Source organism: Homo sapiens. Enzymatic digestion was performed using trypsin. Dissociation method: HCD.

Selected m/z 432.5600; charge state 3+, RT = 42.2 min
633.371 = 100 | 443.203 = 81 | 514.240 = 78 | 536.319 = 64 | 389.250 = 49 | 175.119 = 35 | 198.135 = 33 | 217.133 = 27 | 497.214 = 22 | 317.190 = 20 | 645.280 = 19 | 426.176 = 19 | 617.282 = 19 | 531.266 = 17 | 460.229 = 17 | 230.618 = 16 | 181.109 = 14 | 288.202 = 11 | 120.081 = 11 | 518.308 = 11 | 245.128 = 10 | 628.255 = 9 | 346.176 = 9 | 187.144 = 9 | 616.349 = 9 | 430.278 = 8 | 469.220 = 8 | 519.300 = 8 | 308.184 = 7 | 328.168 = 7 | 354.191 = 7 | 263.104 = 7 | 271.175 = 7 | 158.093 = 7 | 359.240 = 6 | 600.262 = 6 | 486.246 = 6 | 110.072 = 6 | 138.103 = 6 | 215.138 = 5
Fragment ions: {"175.12": "y1", "288.20": "y2", "389.25": "y3", "536.32": "y4", "633.37": "y5", "317.19": "y5²⁺", "158.09": "y1-NH3", "271.18": "y2-NH3", "518.31": "y4-H2O", "616.35": "y5-NH3", "308.18": "y5-H2O²⁺", "443.20": "b3-H2O", "514.24": "b4-H2O", "645.28": "b5-H2O", "187.14": "TL-CO internal", "215.14": "TL internal", "217.13": "PF-CO internal", "245.13": "PF internal", "263.10": "FD internal", "328.17": "PFT-H2O internal", "346.18": "PFT internal", "120.08": "immonium F"}
Top hit: (+42.01)-RFDAMPFTLR
Reliability: 0.90
Mods: acetylation on the N-terminus
Formula: C59H90N16O15S
Monoisotopic mass: 1294.6492 Da
Precursor error: +6.9 ppm
Share of listed intensity explained: 72%
Protein match: Proliferation-associated protein 2G4 (PA2G4, Q9UQ80)
Observed mass: 1294.658 Da